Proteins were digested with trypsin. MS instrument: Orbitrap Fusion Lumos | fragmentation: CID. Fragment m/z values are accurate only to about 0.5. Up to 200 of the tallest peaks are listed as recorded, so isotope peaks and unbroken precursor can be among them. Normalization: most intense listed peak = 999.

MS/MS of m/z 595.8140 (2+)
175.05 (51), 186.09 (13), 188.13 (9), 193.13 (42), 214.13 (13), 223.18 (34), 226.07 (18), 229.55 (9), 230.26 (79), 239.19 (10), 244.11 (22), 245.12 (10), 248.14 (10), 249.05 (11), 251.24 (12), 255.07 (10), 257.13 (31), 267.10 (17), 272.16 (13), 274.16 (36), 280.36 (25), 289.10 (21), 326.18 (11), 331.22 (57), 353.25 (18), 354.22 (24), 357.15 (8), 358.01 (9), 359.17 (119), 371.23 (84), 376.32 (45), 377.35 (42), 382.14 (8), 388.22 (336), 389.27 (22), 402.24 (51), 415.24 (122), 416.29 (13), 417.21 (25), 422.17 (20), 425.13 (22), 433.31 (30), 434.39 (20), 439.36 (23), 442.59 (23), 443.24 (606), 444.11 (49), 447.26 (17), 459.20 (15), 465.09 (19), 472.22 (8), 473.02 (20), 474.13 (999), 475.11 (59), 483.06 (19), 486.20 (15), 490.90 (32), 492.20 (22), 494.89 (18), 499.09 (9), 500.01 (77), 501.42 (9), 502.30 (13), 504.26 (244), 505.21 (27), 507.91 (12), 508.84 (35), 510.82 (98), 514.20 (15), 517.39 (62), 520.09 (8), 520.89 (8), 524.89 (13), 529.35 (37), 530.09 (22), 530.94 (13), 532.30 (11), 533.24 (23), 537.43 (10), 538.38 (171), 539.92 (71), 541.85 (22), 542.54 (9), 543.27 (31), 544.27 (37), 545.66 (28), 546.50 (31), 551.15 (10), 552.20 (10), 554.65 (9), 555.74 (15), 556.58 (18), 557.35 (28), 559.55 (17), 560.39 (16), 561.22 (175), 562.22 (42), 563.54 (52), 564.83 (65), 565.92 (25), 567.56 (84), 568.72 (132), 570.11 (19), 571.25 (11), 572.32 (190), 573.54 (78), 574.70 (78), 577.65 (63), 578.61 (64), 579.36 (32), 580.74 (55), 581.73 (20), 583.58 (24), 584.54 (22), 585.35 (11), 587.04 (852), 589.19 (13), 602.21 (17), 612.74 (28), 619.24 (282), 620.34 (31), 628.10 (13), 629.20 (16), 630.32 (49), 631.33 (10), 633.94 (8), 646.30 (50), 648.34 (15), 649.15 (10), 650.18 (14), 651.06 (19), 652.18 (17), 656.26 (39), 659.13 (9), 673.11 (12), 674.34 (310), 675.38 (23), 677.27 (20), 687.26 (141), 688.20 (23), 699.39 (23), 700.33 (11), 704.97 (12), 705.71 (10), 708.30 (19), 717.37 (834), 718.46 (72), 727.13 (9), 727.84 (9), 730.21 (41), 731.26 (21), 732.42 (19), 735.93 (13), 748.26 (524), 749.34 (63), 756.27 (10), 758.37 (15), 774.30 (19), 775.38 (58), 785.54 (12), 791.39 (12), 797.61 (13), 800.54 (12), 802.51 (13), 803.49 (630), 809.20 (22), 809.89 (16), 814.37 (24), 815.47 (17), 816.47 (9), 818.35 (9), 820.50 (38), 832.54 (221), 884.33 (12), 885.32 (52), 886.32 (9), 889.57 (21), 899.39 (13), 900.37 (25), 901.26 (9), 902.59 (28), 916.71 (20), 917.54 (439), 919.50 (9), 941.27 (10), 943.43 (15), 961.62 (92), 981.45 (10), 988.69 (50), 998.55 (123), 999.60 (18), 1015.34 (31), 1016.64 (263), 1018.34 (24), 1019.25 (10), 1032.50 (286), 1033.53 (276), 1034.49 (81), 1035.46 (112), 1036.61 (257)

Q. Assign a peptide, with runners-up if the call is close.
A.
1. (+229.16)-EDSIENVR, 99%

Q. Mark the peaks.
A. y(1) 175.05 | y(2) 274.16 | y(3) 388.22 | y(5) 630.32 | y(6) 717.37 | y(7) 832.54 | b(1) 359.17 | b(2) 474.13 | b(3) 561.22 | b(4) 674.34 | b(5) 803.49 | b(6) 917.54 | b(7) 1016.64 | y(3)-NH3 371.23 | y(6)-H2O 699.39 | y(7)-H2O 814.37 | b(3)-H2O 543.27 | b(4)-H2O 656.26 | b(6)-NH3 900.37 | b(7)-H2O 998.55 | a(1) 331.22 | a(3) 533.24 | precursor-H2O^2 587.04 | y(3) isotope 389.27 | b(2) isotope 475.11 | b(3) isotope 562.22 | y(5) isotope 631.33 | b(4) isotope 675.38 | y(6)-H2O isotope 700.33 | y(6) isotope 718.46 | b(6)-NH3 isotope 901.26 | b(7)-H2O isotope 999.60